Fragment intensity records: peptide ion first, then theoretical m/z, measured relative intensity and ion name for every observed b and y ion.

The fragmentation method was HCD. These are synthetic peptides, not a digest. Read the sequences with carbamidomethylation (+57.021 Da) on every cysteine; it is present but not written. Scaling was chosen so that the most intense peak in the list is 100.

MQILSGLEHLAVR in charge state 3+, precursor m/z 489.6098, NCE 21
mz[260.106]=36 "b2+",mz[298.187]=1 "y5++",mz[345.224]=2 "y3+",mz[373.190]=9 "b3+",mz[447.761]=5 "y8++"
mz[458.309]=2 "y4+",mz[486.274]=1 "b4+",mz[491.277]=23 "y9++",mz[547.819]=42 "y10++",mz[595.367]=4 "y5+"
mz[604.362]=100 "y11++",mz[668.391]=15 "y12++",mz[724.410]=2 "y6+",mz[981.548]=3 "y9+"

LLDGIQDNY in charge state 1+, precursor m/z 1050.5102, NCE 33
mz[182.081]=5 "y1+",mz[227.175]=32 "b2+",mz[296.124]=16 "y2+",mz[342.202]=22 "b3+",mz[399.224]=100 "b4+"
mz[411.151]=5 "y3+",mz[512.308]=14 "b5+",mz[539.210]=11 "y4+",mz[640.366]=3 "b6+",mz[755.393]=3 "b7+"

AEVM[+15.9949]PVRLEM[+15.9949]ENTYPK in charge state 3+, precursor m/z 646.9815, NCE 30
mz[147.113]=4 "y1+",mz[201.087]=36 "b2+",mz[244.166]=32 "y2+",mz[300.155]=17 "b3+",mz[407.229]=3 "y3+"
mz[447.191]=6 "b4+",mz[648.816]=4 "y10++",mz[698.350]=2 "y11++",mz[746.877]=100 "y12++",mz[820.395]=32 "y13++"
mz[869.929]=18 "y14++",mz[934.450]=2 "y15++"

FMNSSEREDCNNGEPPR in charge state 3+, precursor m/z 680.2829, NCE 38
mz[175.119]=23 "y1+",mz[185.116]=3 "y3++",mz[272.172]=9 "y2+",mz[279.116]=12 "b2+",mz[369.224]=100 "y3+"
mz[393.159]=3 "b3+",mz[498.267]=3 "y4+",mz[555.289]=18 "y5+",mz[669.331]=9 "y6+",mz[672.292]=9 "y11++"
mz[736.813]=3 "y12++",mz[780.329]=13 "y13++",mz[783.374]=5 "y7+",mz[823.845]=22 "y14++",mz[880.866]=70 "y15++"
mz[943.405]=15 "y8+",mz[946.387]=18 "y16++",mz[1058.432]=4 "y9+",mz[1096.436]=3 "b9+",mz[1187.475]=5 "y10+"

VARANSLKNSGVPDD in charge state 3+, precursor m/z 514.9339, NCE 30
mz[134.045]=7 "y1+",mz[171.113]=1 "b2+",mz[249.072]=7 "y2+",mz[327.214]=3 "b3+",mz[346.124]=100 "y3+"
mz[398.251]=1 "b4+",mz[420.756]=2 "b8++",mz[477.778]=5 "b9++",mz[512.294]=7 "b5+",mz[521.294]=4 "b10++"
mz[549.804]=8 "b11++",mz[599.326]=33 "b6+",mz[705.378]=7 "b14++",mz[712.410]=29 "b7+",mz[840.505]=12 "b8+"
mz[954.548]=2 "b9+"

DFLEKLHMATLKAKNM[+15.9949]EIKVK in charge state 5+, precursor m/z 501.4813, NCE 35
mz[147.113]=100 "y1+",mz[244.184]=3 "y4++",mz[246.181]=25 "y2+",mz[263.103]=47 "b2+",mz[359.543]=3 "y9+++"
mz[374.276]=16 "y3+",mz[376.187]=6 "b3+",mz[402.241]=3 "y10+++",mz[442.237]=6 "b7++",mz[473.618]=6 "y12+++"
mz[487.360]=9 "y4+",mz[497.297]=9 "y13+++",mz[503.292]=9 "y8++",mz[538.810]=25 "y9++",mz[540.977]=6 "y14+++"
mz[586.664]=22 "y15+++",mz[602.858]=16 "y10++",mz[616.403]=6 "y5+",mz[624.358]=16 "y16+++",mz[659.400]=9 "y11++"
mz[667.057]=16 "y17+++",mz[709.924]=9 "y12++",mz[710.071]=12 "y18+++",mz[745.442]=16 "y13++",mz[763.438]=6 "y6+"
mz[810.962]=6 "y14++",mz[877.481]=6 "y7+",mz[879.492]=6 "y15++"

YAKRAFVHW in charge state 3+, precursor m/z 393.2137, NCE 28
mz[205.097]=31 "y1+",mz[235.108]=6 "b2+",mz[342.156]=19 "y2+",mz[408.219]=4 "y6++",mz[418.742]=4 "b7++"
mz[441.224]=2 "y3+",mz[472.267]=40 "y7++",mz[487.272]=61 "b8++",mz[507.785]=100 "y8++",mz[659.330]=1 "y5+"
mz[737.409]=4 "b6+",mz[836.478]=13 "b7+"

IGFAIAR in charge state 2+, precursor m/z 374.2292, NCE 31
mz[171.113]=10 "b2+",mz[175.119]=31 "y1+",mz[246.156]=13 "y2+",mz[318.181]=2 "b3+",mz[359.240]=27 "y3+"
mz[389.218]=3 "b4+",mz[430.277]=31 "y4+",mz[577.346]=30 "y5+",mz[634.367]=100 "y6+"

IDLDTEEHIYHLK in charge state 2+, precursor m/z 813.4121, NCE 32
mz[147.113]=33 "y1+",mz[229.118]=100 "b2+",mz[260.197]=54 "y2+",mz[342.202]=10 "b3+",mz[397.256]=49 "y3+"
mz[457.229]=21 "b4+",mz[558.277]=8 "b5+",mz[560.319]=74 "y4+",mz[585.301]=34 "y9++",mz[642.815]=25 "y10++"
mz[673.403]=32 "y5+",mz[683.817]=36 "b11++",mz[699.357]=67 "y11++",mz[740.359]=10 "b12++",mz[756.870]=53 "y12++"
mz[810.462]=50 "y6+",mz[816.362]=8 "b7+",mz[939.505]=36 "y7+",mz[953.421]=34 "b8+",mz[1066.505]=25 "b9+"
mz[1068.547]=28 "y8+",mz[1169.595]=49 "y9+",mz[1229.568]=27 "b10+",mz[1284.622]=48 "y10+",mz[1366.627]=20 "b11+"
mz[1397.706]=18 "y11+",mz[1479.711]=6 "b12+",mz[1512.733]=10 "y12+"